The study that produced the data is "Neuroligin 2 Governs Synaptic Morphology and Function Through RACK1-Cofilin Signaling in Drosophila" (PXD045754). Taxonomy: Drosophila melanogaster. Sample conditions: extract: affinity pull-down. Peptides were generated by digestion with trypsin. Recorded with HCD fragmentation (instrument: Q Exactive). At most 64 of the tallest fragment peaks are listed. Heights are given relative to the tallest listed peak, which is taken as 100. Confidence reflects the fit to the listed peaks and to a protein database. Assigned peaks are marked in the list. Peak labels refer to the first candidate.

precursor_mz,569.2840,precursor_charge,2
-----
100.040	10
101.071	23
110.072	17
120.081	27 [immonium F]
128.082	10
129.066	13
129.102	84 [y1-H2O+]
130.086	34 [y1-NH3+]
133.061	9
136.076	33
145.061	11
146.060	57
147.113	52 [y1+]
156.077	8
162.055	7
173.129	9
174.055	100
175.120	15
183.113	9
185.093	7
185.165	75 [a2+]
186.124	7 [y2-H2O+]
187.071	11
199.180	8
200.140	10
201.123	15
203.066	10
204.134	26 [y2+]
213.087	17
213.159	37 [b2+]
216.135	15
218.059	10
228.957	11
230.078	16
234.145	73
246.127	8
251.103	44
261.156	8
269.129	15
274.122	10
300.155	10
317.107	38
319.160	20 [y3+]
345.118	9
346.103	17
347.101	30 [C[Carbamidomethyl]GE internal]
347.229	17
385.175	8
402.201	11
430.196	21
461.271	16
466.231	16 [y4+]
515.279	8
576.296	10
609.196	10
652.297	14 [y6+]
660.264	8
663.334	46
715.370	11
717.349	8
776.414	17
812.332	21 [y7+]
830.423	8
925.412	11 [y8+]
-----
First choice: IVIC[Carbamidomethyl]GEFDGK - high, 99%
Modifications: carbamidomethylation on C4 | Elemental formula: C50H80N12O16S | Calculated monoisotopic mass: 1136.5536 Da | Mass error: -0.1 ppm | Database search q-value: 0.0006 | Residues the ladder does not order: I1-V2, G5-E6